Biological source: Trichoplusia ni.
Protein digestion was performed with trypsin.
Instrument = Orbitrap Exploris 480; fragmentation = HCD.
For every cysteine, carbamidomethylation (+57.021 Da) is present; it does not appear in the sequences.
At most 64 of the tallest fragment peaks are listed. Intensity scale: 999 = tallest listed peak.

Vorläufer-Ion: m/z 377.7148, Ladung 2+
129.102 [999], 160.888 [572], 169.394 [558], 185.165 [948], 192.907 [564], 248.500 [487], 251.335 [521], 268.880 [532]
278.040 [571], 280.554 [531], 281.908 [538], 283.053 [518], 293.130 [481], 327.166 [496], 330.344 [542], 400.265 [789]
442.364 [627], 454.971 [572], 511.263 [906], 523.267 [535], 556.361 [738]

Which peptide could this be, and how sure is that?
1. (pyro)-QSGVRPK (prob. 95%)

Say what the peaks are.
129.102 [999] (y1-18), 160.888 [572] (?), 169.394 [558] (?), 185.165 [948] (?), 192.907 [564] (?), 248.500 [487] (?), 251.335 [521] (?), 268.880 [532] (?)
278.040 [571] (?), 280.554 [531] (?), 281.908 [538] (?), 283.053 [518] (?), 293.130 [481] (?), 327.166 [496] (?), 330.344 [542] (?), 400.265 [789] (y3)
442.364 [627] (?), 454.971 [572] (?), 511.263 [906] (b5), 523.267 [535] (?), 556.361 [738] (y5)